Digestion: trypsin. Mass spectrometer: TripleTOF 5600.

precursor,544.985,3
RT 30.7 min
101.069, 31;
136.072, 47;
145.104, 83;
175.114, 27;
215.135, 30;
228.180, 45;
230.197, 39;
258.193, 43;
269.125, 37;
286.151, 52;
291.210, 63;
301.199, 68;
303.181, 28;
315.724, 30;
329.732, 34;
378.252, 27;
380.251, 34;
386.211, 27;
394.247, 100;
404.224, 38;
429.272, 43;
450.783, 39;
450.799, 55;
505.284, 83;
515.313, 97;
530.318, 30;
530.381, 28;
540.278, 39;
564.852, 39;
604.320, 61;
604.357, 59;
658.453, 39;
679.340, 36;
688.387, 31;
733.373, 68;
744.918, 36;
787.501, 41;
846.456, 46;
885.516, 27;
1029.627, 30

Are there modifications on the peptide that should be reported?
Yes. Present: an iTRAQ 4-plex tag on the N-terminus and an iTRAQ 4-plex tag on K2.

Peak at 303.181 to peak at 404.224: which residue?
Gap 101.043: threonine (T), residue mass 101.048.

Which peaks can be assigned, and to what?
imm(Q) 101.069
a(1) 230.197
b(1) 258.193
y(2)-NH3 286.151
y(2) 303.181
b(3)^2 329.732
y(3)-H2O 386.211
b(4)^2 394.247
y(3) 404.224
b(5)^2 450.799
b(6)^2 515.313
b(2) 530.381
b(7)^2 564.852
b(3) 658.453
y(10)^2 688.387
y(6) 733.373
b(4) 787.501
y(7) 846.456
b(6) 1029.627

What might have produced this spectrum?
[+144.1021]-LK[+144.1021]QELEVTTQR 0.99

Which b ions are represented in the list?
b1, b2, b3, b4, b5, b6 and b7.